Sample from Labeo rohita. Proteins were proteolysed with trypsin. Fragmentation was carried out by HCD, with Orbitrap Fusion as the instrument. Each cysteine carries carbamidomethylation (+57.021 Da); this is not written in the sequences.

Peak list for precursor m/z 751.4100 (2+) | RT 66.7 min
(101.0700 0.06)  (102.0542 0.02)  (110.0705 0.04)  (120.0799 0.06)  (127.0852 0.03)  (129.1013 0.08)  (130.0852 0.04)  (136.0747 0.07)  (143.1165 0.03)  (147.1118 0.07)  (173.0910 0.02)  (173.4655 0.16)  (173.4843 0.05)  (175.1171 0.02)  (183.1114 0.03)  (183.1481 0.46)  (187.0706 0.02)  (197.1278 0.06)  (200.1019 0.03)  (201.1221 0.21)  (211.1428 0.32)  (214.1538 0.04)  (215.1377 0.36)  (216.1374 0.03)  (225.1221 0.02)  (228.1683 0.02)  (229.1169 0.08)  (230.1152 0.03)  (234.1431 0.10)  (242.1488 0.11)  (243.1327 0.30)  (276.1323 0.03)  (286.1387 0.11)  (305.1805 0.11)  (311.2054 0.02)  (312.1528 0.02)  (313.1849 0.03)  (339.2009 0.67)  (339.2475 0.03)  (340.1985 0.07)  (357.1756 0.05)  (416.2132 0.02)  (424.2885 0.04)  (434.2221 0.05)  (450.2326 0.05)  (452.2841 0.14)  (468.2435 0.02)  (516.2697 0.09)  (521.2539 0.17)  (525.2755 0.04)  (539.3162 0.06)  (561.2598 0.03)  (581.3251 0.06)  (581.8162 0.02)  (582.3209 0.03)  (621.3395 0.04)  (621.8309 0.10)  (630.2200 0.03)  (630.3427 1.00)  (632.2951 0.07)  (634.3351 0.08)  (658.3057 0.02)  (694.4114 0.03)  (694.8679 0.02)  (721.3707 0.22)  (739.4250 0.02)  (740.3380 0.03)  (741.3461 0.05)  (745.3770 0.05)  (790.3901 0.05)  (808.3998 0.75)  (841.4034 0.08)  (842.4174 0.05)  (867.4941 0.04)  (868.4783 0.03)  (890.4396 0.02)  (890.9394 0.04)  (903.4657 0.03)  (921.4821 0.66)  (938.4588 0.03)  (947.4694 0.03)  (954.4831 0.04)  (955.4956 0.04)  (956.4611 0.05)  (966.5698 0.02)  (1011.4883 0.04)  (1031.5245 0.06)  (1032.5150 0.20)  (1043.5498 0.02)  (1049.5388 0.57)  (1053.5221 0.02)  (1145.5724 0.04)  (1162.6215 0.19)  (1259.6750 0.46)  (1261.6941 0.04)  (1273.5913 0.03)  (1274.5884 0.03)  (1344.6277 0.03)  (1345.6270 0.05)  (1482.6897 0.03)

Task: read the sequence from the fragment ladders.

Precursor m/z = 751.4100, charge = 2+, neutral mass = 1500.805 Da.

y series, read from the C-terminus, starting from water plus a proton (19.018):
y1 147.1118: +128.0940 = K
y2 234.1431: +87.0313 = S
y3 305.1805: +71.0374 = A
y4 434.2221: +129.0416 = E
y5 521.2539: +87.0318 = S
y6 634.3351: +113.0812 = L/I
y7 721.3707: +87.0356 = S
y8 808.3998: +87.0291 = S
y9 921.4821: +113.0823 = L/I
y10 1049.5388: +128.0567 = Q
y11 1162.6215: +113.0827 = L/I
y12 1259.6750: +97.0535 = P
Mass difference, last y ion to MH+: 242.14 = a mass that would fit E + L/I, or K + N

b ions, from the N-terminus, starting at a proton (1.007):
b2 243.1327: +242.1254 = a mass that would fit E + L/I, or K + N
b? 581.3251: +338.1924 = a gap, left open
b? 694.4114: +113.0863 = L/I
b? 868.4783: +174.0669 = possibly S + S

Sequence with mass gaps: [242.1254]PLQLSSLSEASK. Any L could be I.

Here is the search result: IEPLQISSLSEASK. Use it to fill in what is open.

- IE: calculated 242.127, observed 242.1254
Total: 1500.804 Da calculated, 1500.805 Da from the precursor.

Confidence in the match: confident
Ions assigned:
- 147.1118: y1
- 234.1431: y2
- 305.1805: y3
- 434.2221: y4
- 521.2539: y5
- 634.3351: y6
- 721.3707: y7
- 808.3998: y8
- 921.4821: y9
- 1049.5388: y10
- 525.2755: y10 2+
- 1162.6215: y11
- 581.8162: y11 2+
- 1259.6750: y12
- 630.3427: y12 2+
- 694.8679: y13 2+
- 243.1327: b2
- 581.3251: b5
- 694.4114: b6
- 868.4783: b8
- 129.1013: y1-H2O
- 130.0852: y1-NH3
- 416.2132: y4-H2O
- 790.3901: y8-H2O
- 903.4657: y9-H2O
- 1031.5245: y10-H2O
- 1032.5150: y10-NH3
- 516.2697: y10-H2O 2+
- 621.3395: y12-H2O 2+
- 621.8309: y12-NH3 2+
- 225.1221: b2-H2O
- 215.1377: a2
- 183.1114: internal IS-H2O
- 183.1481: internal PL-CO
- 201.1221: internal IS
- 211.1428: internal PL
- 214.1538: internal LQ-CO
- 242.1488: internal LQ
- 339.2009: internal PLQ
- 452.2841: internal PLQI
- 468.2435: internal EPLQ
- 539.3162: internal PLQIS
- 101.0700: immonium Q
- 102.0542: immonium E